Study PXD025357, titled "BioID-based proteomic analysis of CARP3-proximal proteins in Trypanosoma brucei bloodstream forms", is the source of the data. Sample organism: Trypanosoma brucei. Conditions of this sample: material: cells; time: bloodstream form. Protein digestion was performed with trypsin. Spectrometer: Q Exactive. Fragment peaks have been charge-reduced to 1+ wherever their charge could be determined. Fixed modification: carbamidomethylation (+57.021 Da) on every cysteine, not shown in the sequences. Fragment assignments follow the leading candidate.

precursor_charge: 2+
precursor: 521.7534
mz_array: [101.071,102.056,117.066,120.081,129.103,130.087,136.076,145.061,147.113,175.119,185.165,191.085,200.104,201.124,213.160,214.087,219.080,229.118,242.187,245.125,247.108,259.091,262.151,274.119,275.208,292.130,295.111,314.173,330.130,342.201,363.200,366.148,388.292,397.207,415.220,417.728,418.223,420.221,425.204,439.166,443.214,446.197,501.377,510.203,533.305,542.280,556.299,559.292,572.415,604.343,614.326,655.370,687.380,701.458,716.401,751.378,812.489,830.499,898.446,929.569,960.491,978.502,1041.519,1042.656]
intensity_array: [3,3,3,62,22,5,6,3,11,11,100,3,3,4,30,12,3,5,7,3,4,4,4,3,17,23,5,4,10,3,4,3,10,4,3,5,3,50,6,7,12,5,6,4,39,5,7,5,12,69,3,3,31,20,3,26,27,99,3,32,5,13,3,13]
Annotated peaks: 117.066 a2; 120.081 immonium F; 145.061 b2; 175.119 y1; 245.125 y2-NH3; 262.151 y2; 274.119 b3-H2O; 292.130 b3; 363.200 y3; 366.148 internal FM[+15.9949]A; 420.221 y4; 439.166 b4; 510.203 b5; 533.305 y5; 559.292 b6-CH4SO; 604.343 y6; 687.380 y7-CH4SO; 751.378 y7; 898.446 y8
Candidate sequences:
  SGFM[+15.9949]ALGTSR - high, 99%
Modifications: oxidation on M4
Formula: C43H71N13O15S
Mass error: +0.9 ppm
Bonds covered: 8 of 9
Precursor neutral mass: 1041.492 Da
Order not shown by the fragments: S1-G2